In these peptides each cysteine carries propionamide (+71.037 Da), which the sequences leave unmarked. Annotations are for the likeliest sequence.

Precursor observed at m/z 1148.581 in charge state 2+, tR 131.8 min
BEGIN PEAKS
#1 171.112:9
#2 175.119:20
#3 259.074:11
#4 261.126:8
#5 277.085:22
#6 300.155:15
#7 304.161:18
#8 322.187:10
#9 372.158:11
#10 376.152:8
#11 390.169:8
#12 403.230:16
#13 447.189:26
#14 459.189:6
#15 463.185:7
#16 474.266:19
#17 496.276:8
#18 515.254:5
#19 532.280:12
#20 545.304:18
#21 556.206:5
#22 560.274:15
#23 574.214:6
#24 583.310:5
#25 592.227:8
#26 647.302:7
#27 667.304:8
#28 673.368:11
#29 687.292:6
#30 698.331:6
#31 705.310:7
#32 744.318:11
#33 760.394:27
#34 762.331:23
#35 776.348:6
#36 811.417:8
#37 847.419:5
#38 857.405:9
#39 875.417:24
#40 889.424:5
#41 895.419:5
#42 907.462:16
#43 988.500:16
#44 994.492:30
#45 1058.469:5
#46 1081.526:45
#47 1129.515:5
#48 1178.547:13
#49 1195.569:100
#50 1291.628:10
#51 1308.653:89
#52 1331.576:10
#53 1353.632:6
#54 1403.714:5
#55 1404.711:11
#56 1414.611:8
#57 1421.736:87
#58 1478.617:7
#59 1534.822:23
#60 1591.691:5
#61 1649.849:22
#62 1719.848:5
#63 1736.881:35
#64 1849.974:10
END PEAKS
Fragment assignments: 175.12 (y1 +R); 304.16 (y2 +E); 403.23 (y3 +V); 474.27 (y4 +A); 545.30 (y5 +A); 673.37 (y6 +Q); 760.39 (y7 +S); 907.46 (y8 +F); 994.49 (y9 +S); 1081.53 (y10 +S); 1195.57 (y11 +N); 1308.65 (y12 +L); 1421.74 (y13 +L); 1534.82 (y14 +I); 1649.85 (y15 +D); 1736.88 (y16 +S); 1849.97 (y17 +L); 171.11 (b2 +AV); 300.16 (b3 +E); 447.19 (b4 +M[Oxidation]); 560.27 (b5 +L); 647.30 (b6 +S); 762.33 (b7 +D); 875.42 (b8 +I); 988.50 (b9 +L); 1178.55 (y11-NH3); 1291.63 (y12-NH3); 1403.71 (y13-H2O); 1404.71 (y13-NH3); 1719.85 (y16-NH3); 496.28 (b5-CH4SO); 583.31 (b6-CH4SO); 698.33 (b7-CH4SO); 744.32 (b7-H2O); 811.42 (b8-CH4SO); 857.41 (b8-H2O); 532.28 (a5); 847.42 (a8); 259.07 (internal-EM[Oxidation]-H2O); 261.13 (internal-M[Oxidation]L); 277.09 (internal-EM[Oxidation]); 372.16 (internal-EM[Oxidation]L-H2O); 376.15 (internal-VEM[Oxidation]); 390.17 (internal-EM[Oxidation]L); 463.19 (internal-M[Oxidation]LSD)
Matches:
#1 AVEM[Oxidation]LSDILLNSSFSQAAVER (prob. 99%)
Formula: C98H162N26O35S
Calculated mass: 2295.1417 Da
Intensity explained: 88%
Backbone bonds with an ion: 19 of 20
Source protein: mitochondrial processing peptidase (PANT1444_LOCUS12372, A0A7S0ERV0)
Precursor neutral mass: 2295.147 Da
Order not shown by the fragments: A1-V2

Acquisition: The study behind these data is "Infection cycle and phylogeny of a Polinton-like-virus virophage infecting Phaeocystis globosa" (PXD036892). Protease for the digest: trypsin. Fragmentation by HCD.